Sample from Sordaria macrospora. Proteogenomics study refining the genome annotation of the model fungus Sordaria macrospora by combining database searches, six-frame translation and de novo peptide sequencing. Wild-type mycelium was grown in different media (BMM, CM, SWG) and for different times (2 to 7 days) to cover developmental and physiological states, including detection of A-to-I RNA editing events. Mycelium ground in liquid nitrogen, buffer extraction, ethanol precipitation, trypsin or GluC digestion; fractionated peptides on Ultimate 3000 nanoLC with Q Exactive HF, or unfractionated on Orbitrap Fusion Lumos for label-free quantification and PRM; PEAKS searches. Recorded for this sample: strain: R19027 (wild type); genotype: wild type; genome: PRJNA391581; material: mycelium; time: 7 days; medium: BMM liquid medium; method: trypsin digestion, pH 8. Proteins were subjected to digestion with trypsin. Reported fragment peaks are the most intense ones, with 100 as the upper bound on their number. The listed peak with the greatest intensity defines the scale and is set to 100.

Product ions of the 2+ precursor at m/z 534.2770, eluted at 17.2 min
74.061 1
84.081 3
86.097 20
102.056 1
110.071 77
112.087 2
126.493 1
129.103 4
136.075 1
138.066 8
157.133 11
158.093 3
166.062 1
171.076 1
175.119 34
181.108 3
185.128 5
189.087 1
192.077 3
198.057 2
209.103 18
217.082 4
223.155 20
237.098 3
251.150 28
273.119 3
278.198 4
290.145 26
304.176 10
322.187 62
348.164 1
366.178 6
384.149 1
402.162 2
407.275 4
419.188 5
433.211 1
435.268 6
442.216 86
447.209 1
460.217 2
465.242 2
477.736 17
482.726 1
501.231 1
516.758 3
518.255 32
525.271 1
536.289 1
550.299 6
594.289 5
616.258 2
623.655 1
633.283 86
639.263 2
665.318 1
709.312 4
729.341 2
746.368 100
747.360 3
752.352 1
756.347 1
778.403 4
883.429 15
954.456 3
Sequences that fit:
- LAHLDVEDR	high
Chemical formula: C45H74N14O16
Calculated mass: 1066.5407 Da
Mass error: -1.2 ppm
Intensity explained: 91%
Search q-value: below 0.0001
Protein match: Phenylalanine ammonia-lyase (SMACR_05651, A0A8S8ZFE3)
Protein's organism: Sordaria macrospora
Precursor neutral mass: 1066.539 Da
Order not shown by the fragments: none
Identified fragments:
175.12 → y1
290.15 → y2
419.19 → y3
518.26 → y4
633.28 → y5
746.37 → y6
883.43 → y7
442.22 → y7²⁺
954.46 → y8
477.74 → y8²⁺
185.13 → b2
322.19 → b3
435.27 → b4
550.30 → b5
778.40 → b7
158.09 → y1-NH3
273.12 → y2-NH3
402.16 → y3-NH3
501.23 → y4-NH3
616.26 → y5-NH3
729.34 → y6-NH3
433.21 → y7-H2O²⁺
304.18 → b3-H2O
157.13 → a2
407.28 → a4
525.27 → parent-H2O²⁺
181.11 → int(AH-CO)
209.10 → int(AH)
223.16 → int(HL-CO)
251.15 → int(HL)
366.18 → int(HLD)
465.24 → int(HLDV)
86.10 → imm(L/I)
102.06 → imm(E)
110.07 → imm(H)
112.09 → imm(R-NH3)